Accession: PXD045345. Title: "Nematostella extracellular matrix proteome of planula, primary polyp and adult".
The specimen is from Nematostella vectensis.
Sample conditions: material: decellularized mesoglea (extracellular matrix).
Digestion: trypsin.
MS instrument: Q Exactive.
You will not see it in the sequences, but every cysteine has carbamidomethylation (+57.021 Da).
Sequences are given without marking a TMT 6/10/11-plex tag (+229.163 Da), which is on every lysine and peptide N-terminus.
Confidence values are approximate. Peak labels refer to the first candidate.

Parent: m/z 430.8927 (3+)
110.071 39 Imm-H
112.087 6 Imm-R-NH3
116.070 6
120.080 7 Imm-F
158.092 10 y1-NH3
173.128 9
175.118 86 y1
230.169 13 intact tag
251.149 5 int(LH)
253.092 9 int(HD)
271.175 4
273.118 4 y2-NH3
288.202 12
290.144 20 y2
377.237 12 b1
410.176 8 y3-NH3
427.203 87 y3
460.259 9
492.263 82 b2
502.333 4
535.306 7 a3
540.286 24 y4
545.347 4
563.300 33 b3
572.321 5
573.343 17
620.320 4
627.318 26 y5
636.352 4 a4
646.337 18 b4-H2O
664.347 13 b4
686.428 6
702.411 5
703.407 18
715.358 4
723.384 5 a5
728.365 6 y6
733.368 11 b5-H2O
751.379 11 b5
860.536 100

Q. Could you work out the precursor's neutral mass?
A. 1289.656 Da [(m/z − 1.00728) × 3].

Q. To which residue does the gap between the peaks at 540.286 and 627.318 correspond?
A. Taking the difference yields 87.032, in agreement with serine (S), residue mass 87.032.

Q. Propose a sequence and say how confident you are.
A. FDATSLHDR
Assignment confidence: very high

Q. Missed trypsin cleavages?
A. None were missed.

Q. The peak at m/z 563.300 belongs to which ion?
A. The peak at m/z 563.300 is b3: the first 3 residues (FDA), charge 1+.